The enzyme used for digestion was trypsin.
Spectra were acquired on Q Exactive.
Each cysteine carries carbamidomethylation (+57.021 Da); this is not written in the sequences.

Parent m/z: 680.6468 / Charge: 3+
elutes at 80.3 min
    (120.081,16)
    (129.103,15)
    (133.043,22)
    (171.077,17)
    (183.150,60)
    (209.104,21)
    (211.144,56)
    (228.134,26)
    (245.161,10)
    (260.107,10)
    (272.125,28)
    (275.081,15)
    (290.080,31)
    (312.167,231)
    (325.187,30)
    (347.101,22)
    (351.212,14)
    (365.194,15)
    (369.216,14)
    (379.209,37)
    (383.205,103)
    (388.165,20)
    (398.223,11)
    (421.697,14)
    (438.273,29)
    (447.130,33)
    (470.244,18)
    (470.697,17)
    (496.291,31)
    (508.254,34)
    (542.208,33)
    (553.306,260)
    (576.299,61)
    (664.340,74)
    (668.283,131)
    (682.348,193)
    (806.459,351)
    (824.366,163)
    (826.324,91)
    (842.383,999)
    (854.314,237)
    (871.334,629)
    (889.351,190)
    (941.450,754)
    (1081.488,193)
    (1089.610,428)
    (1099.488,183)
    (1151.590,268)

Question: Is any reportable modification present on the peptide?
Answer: No, nothing to report.

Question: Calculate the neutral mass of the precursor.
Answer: The m/z less the proton mass (1.00728), all multiplied by 3, is 2038.919 Da.

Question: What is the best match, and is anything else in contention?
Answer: GGICNGDGGTPLVCEGLAHGV (prob. 0.99)

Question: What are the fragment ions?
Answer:
| m/z | ion |
|---|---|
| 133.043 | imm(C(cam)) |
| 183.150 | internal PL-CO |
| 209.104 | internal AH |
| 211.144 | internal PL |
| 228.134 | b3 |
| 260.107 | internal VC |
| 275.081 | internal CN |
| 290.080 | internal CE |
| 312.167 | y3 |
| 347.101 | internal CEG |
| 365.194 | y4-H2O |
| 369.216 | internal GTPL |
| 379.209 | internal GLAH |
| 383.205 | y4 |
| 388.165 | b4 |
| 421.697 | y8^2+ |
| 447.130 | internal CNGD |
| 470.244 | internal PLVC |
| 496.291 | y5 |
| 542.208 | b6-NH3 |
| 553.306 | y6 |
| 576.299 | y11^2+ |
| 664.340 | y7-H2O |
| 682.348 | y7 |
| 824.366 | y8-H2O |
| 842.383 | y8 |
| 871.334 | b10-H2O |
| 889.351 | b10 |
| 941.450 | y9 |
| 1081.488 | b12-H2O |
| 1099.488 | b12 |
| 1151.590 | y11 |

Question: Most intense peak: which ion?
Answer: m/z 842.383 is y8: the last 8 residues (CEGLAHGV), charge 1+.